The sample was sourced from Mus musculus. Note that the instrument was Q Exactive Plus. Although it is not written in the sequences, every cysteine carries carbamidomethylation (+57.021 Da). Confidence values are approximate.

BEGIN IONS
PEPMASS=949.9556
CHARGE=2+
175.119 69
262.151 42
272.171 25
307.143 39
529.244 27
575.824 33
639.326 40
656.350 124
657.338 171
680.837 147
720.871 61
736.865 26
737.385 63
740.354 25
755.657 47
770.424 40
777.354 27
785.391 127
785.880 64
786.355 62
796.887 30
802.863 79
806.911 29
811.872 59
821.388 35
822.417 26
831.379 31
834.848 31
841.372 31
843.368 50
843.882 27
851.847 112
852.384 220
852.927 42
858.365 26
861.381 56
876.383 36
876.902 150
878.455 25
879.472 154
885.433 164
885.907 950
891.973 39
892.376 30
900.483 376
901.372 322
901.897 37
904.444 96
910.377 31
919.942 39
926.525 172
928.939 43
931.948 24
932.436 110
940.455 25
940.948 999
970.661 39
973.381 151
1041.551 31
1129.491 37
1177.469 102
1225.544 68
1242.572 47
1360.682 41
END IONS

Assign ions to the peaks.
* 307.14 = y2
* 657.34 = y6
* 770.42 = y7
* 926.53 = y8
* 1041.55 = y9
* 656.35 = y11²⁺
* 720.87 = y12²⁺
* 785.39 = y13²⁺
* 885.43 = y15²⁺
* 858.37 = b7
* 973.38 = b8
* 1129.49 = b9
* 1242.57 = b10
* 796.89 = b14²⁺
* 876.90 = b15²⁺
* 1225.54 = b10-NH3
* 940.95 = precursor-H2O²⁺
* 529.24 = int(EENR)
* 785.88 = y13²⁺ 13C

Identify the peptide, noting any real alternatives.
EAEEENRDRIPGPVCK
P(correct): 99%

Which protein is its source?
Ribosome biogenesis protein BRX1 homolog (Brix1, Q9DCA5), residues 38 to 53.

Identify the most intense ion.
m/z 940.948 is assigned as precursor-H2O²⁺, that is, the whole peptide after loss of water.

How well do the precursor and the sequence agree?
The mass error is +0.7 ppm, as the calculated m/z is 949.9549.